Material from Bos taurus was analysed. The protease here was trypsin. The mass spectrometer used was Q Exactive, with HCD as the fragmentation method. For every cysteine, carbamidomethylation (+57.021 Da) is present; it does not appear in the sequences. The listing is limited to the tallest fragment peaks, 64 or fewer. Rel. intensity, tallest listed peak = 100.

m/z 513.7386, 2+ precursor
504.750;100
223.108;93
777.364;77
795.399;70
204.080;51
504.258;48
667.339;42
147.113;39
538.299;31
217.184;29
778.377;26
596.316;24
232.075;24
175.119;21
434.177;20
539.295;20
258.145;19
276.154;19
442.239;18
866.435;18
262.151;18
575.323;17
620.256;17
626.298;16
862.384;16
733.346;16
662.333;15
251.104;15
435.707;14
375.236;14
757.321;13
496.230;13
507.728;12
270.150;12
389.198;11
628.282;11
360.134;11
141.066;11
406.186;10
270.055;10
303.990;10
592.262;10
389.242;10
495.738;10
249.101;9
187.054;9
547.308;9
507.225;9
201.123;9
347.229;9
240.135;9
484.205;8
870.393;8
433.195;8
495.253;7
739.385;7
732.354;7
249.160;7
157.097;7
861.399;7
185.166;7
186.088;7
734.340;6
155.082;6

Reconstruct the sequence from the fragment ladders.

With a charge of 2+, the precursor at m/z 513.7386 amounts to 1025.463 Da as a neutral molecule.

y series read C-terminus first; origin at water plus a proton (19.018):
y1 175.119: +156.101 = R
y2 262.151: +87.032 = S
y3 375.236: +113.085 = L/I
y4 538.299: +163.063 = Y
y5 667.339: +129.040 = E
y6 795.399: +128.060 = Q
y7 866.435: +71.036 = A
Interval from the last y ion to the full peptide (MH+): 160.03 = C(+57.02)

With a proton (1.007) as the starting point, the b ladder from the N-terminus reads:
b2 232.075: +231.068 = perhaps A + C(+57.02) (order unknown)
b3 360.134: +128.059 = Q

The match is the peptide CAQEYLSR. Its calculated mass is 1025.460 Da. Caveat: nothing in these steps tells L from I.

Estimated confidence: 99%
Interpreted peaks: y6+ 795.399, a2+ 204.080, y5+ 667.339, y4+ 538.299, y6-NH3+ 778.377, b2+ 232.075, y1+ 175.119, y7+ 866.435, y2+ 262.151, y3+ 375.236, y6-H2O++ 389.198, b3+ 360.134